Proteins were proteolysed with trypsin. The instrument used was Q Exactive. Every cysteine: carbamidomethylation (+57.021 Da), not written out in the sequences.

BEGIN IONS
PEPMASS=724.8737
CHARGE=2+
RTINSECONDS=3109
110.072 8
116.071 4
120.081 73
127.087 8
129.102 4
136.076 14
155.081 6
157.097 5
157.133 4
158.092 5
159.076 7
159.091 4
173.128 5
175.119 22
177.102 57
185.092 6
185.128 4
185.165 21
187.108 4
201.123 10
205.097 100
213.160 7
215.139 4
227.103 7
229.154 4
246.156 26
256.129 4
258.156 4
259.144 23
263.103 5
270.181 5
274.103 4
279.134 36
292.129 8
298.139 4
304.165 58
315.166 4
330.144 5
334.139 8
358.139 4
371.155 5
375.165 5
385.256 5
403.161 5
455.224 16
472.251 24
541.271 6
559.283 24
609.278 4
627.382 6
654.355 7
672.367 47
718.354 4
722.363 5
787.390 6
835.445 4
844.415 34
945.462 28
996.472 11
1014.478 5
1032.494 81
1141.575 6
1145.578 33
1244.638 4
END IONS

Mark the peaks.
120.081 (F immonium); 157.097 (SP-CO internal); 158.092 (y1-NH3+); 159.076 (TG internal); 173.128 (IS-CO internal); 175.119 (y1+); 177.102 (a2+); 185.092 (SP internal); 185.165 (VI-CO internal); 201.123 (IS internal); 205.097 (b2+); 213.160 (VI internal); 227.103 (PE internal); 246.156 (y2+); 274.103 (TGD internal); 298.139 (PEA internal); 304.165 (b3+); 455.224 (y4-NH3+); 472.251 (y4+); 541.271 (y5-H2O+); 559.283 (y5+); 654.355 (y6-H2O+); 672.367 (y6+); 787.390 (y7+); 844.415 (y8+); 945.462 (y9+); 1014.478 (y10-H2O+); 1032.494 (y10+); 1145.578 (y11+); 1244.638 (y12+)

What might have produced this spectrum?
GFVISTGDLSPEAR, 99%

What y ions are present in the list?
y1, y2, y4, y5, y6, y7, y8, y9, y10, y11 and y12.